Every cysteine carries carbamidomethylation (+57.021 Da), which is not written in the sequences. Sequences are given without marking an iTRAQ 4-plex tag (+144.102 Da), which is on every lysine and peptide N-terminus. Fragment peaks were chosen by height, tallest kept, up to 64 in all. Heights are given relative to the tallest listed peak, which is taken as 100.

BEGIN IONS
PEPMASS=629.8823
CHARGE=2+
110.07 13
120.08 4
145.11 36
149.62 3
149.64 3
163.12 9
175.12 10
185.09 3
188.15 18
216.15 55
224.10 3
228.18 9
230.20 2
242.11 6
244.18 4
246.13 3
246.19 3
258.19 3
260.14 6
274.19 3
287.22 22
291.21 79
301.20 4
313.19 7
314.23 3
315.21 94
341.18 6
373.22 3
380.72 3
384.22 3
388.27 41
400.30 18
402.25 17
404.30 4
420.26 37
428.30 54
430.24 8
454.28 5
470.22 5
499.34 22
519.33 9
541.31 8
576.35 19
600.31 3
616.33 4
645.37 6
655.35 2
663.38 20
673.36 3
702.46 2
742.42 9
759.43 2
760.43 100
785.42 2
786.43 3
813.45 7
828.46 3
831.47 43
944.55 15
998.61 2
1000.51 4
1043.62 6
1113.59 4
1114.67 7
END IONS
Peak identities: y1 +K at 291.21, y2 +E at 420.26, y3 +V at 519.33, y4 +G at 576.35, y5 +S at 663.38, y6 +P at 760.43, y6^2+ at 380.72, y7 +A at 831.47, y8 +I at 944.55, y9 +V at 1043.62, b1 +A at 216.15, b2 +V at 315.21, b3 +I at 428.30, b4 +A at 499.34, y1-17 at 274.19, y2-18 at 402.25, y5-18 at 645.37, y6-18 at 742.42, y7-18 at 813.45, a1 at 188.15, a2 at 287.22, a3 at 400.30, internal-PS at 185.09, internal-PSG-18 at 224.10, internal-PSG at 242.11, internal-PSGV at 341.18, internal-PSGVE at 470.22, tag ion at 145.11
Sequences that fit: {"AVIAPSGVEK": "very strong"}
Mods: only the fixed ones
Molecular formula: C51[13C]6H99N13[15N]2O16
Calculated monoisotopic mass: 1257.7536 Da
Precursor mass error: -2.8 ppm
Intensity explained: 78%
Bond coverage: 9 of 9
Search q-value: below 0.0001
Organism: Mus musculus
Precursor neutral mass: 1257.750 Da
Order not fixed by the main ion series: none

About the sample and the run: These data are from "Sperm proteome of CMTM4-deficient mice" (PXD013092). Organism: Mus musculus. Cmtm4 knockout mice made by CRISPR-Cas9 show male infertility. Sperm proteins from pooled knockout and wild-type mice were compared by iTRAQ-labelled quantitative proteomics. Recorded for this sample: material: sperm; itraq mix: Cmtm4 knockout and wild type. Protease used: trypsin. Data acquired on Q Exactive.